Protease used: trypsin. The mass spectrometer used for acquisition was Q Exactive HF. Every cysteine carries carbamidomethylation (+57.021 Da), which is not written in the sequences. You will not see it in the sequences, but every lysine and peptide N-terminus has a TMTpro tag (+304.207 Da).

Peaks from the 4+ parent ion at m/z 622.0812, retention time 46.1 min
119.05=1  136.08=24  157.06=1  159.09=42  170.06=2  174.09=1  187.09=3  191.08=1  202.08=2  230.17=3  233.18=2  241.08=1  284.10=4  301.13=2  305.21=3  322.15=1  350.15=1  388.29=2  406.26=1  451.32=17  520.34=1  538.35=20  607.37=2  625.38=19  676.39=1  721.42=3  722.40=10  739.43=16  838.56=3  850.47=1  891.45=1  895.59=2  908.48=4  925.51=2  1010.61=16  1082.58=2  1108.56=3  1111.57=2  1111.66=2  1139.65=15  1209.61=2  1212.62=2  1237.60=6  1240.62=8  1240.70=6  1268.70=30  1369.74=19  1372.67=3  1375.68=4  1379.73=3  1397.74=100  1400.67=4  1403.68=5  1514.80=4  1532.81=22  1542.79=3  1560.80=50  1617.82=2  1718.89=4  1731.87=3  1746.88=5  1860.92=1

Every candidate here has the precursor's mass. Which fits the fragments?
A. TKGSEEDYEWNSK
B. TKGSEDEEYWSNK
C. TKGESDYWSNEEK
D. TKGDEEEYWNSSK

Answer: D (TKGDEEEYWNSSK). b and y ion matches: 7 for A, 5 for B, 5 for C and 15 for D.

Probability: 99%
Fragment annotation: 136.08 [imm(Y)]; 159.09 [imm(W)]; 174.09 [internal NS-CO]; 202.08 [internal NS]; 301.13 [internal WN]; 305.21 [intact tag]; 322.15 [internal YW-CO]; 350.15 [internal YW]; 406.26 [b1]; 451.32 [y1]; 520.34 [y2-H2O]; 538.35 [y2]; 607.37 [y3-H2O]; 625.38 [y3]; 721.42 [y4-H2O]; 722.40 [y4-NH3]; 739.43 [y4]; 838.56 [b2]; 895.59 [b3]; 908.48 [y5-NH3]; 925.51 [y5]; 1010.61 [b4]; 1111.66 [a5]; 1139.65 [b5]; 1240.70 [a6]; 1268.70 [b6]; 1369.74 [a7]; 1379.73 [b7-H2O]; 1397.74 [b7]; 1532.81 [a8]; 1542.79 [b8-H2O]; 1560.80 [b8]; 1718.89 [a9]; 1746.88 [b9]; 1860.92 [b10]